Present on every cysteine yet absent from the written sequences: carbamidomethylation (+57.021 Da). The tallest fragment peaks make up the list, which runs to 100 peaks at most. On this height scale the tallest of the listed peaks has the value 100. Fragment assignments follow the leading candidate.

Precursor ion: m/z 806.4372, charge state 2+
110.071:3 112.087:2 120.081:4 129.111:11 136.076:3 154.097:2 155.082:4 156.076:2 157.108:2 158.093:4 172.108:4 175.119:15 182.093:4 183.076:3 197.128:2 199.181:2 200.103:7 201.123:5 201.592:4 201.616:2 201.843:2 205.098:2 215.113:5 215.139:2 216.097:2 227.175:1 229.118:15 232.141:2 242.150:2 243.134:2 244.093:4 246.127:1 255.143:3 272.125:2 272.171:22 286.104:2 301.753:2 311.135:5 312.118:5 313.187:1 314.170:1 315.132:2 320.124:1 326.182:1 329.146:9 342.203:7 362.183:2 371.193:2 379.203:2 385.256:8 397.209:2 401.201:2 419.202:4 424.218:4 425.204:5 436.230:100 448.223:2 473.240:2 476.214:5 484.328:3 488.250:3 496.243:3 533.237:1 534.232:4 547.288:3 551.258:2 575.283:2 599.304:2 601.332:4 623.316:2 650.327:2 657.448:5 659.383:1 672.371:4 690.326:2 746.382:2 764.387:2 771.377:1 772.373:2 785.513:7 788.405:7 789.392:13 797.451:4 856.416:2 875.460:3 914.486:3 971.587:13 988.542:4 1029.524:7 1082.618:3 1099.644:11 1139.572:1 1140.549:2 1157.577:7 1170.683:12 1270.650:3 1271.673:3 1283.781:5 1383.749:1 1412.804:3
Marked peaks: 112.09 (R-NH3 immonium) | 157.11 (y1-H2O) | 158.09 (y1-NH3) | 175.12 (y1) | 201.12 (a2) | 229.12 (b2) | 255.14 (y2-NH3) | 272.17 (y2) | 314.17 (int ELA) | 342.20 (b3) | 401.20 (int ALSE) | 488.25 (y4) | 601.33 (y5) | 672.37 (y6) | 914.49 (y8) | 1029.52 (y9) | 1139.57 (y10-H2O) | 1140.55 (y10-NH3) | 1157.58 (y10) | 1270.65 (y11) | 1383.75 (y12)
Peptide call: VELLQDELALSEPR
Certainty: firm, 99%
Not ruled out: none close
Calculated mass: 1610.8516 Da; Precursor error: +5.1 ppm; Bond coverage: 10 of 13; Taxon: Homo sapiens; Observed mass: 1610.860 Da; Order not fixed by the main ion series: V1-E2, E7-L8, S11-E12

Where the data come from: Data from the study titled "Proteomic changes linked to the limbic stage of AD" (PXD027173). The sample was sourced from Homo sapiens. The sample: material: brain tissue, entorhinal cortex; clinical group: Alzheimer's disease (Braak stage III-IV); extract: NAS-d3 chemical acetylation, unenriched peptides (global proteome and acetylome). Enzymatic digestion was performed using trypsin. Run on Q Exactive HF, fragmented with HCD.